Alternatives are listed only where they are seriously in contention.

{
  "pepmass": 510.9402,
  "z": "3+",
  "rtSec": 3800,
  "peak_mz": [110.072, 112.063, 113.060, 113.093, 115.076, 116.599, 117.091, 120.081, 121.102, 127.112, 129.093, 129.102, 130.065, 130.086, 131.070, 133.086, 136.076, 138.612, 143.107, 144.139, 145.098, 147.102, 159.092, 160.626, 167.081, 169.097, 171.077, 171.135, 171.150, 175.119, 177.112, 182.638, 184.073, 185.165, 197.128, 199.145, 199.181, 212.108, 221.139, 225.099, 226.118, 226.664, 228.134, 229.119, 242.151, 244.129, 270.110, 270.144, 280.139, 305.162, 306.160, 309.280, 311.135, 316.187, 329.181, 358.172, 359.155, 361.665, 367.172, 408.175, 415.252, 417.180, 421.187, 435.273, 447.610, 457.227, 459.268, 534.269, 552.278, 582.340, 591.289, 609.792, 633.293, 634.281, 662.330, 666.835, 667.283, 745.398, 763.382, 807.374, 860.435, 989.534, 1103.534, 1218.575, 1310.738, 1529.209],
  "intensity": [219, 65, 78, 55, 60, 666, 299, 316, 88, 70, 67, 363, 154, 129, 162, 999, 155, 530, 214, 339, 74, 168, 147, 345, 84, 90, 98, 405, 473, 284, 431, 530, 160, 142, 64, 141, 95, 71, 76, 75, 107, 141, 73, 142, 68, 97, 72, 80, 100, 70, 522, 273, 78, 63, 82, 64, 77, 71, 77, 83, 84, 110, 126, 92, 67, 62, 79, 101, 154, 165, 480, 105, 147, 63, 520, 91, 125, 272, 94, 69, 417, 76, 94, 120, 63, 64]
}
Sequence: VVLDDKDYFLFR at M+1 90%
Mods: none
Molecular formula: C73H108N16O20
Intensity explained: 19%
Bond coverage: 8 of 11
Observed mass: 1529.799 Da (M+1 peak)
Residues the ladder does not order: D5-K6, L10-F11
Annotation:
* 120.081 = imm F
* 136.076 = imm Y
* 171.150 = a2
* 175.119 = y1
* 199.145 = b2
* 305.162 = y2-NH3
* 435.273 = y3
* 552.278 = y8^2
* 582.340 = y4
* 609.792 = y9^2
* 745.398 = y5
* 860.435 = y6
* 1103.534 = y8
* 1218.575 = y9

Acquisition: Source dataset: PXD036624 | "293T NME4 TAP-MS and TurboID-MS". The sample originates from Homo sapiens. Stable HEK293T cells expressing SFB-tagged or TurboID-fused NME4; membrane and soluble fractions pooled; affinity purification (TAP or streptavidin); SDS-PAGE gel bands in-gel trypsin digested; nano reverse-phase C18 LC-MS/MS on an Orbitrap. The sample: strain: HEK293T; material: cells; treatment: bait: NME4. The enzyme used for digestion was trypsin. The instrument in this experiment was Q Exactive HF; ions were fragmented by HCD.